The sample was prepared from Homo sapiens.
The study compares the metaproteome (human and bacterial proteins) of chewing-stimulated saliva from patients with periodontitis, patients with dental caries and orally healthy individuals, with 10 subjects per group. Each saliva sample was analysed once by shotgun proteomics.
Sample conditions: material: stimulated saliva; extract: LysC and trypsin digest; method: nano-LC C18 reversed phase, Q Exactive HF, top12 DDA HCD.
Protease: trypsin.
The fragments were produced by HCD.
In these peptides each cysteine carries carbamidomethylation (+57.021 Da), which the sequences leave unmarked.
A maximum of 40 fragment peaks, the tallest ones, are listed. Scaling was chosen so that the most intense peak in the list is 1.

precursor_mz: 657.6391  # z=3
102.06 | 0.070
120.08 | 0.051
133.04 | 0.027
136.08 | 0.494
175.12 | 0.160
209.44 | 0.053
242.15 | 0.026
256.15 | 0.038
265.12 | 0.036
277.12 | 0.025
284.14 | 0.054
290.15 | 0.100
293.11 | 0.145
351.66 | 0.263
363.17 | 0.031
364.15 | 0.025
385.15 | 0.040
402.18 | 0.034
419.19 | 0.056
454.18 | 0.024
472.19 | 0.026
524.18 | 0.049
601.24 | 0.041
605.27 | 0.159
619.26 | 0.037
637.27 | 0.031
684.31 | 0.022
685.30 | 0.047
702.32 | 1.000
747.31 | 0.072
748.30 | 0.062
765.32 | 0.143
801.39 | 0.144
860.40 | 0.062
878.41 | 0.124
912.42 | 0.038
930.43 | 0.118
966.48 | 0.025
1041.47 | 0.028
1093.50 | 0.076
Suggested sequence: QLCSFEIYEVPWEDR (prob. 0.70); alternatively QLCSFEIYEVPWEN(+0.98)R (prob. 0.20)
Different peptides fit this precursor.
Fragment annotation for the leading candidate: y1+ (175.12); y2+ (290.15); y3+ (419.19); y4+ (605.27); y5+ (702.32); y5++ (351.66); y6+ (801.39); y7+ (930.43); y8+ (1093.50); b2+ (242.15); b3+ (402.18); b6+ (765.32); b7+ (878.41); b8+ (1041.47); y5-H2O+ (684.31); y5-NH3+ (685.30); y7-H2O+ (912.42); b3-NH3+ (385.15); b4-NH3+ (472.19); b5-NH3+ (619.26); b6-H2O+ (747.31); b6-NH3+ (748.30); b7-H2O+ (860.40); internal-PW-CO (256.15); internal-YE-CO (265.12); internal-FE (277.12); internal-PW (284.14); internal-YE (293.11); internal-SFE (364.15); internal-CSFE (524.18); imm. E (102.06); imm. F (120.08); imm. C(cam) (133.04); imm. Y (136.08)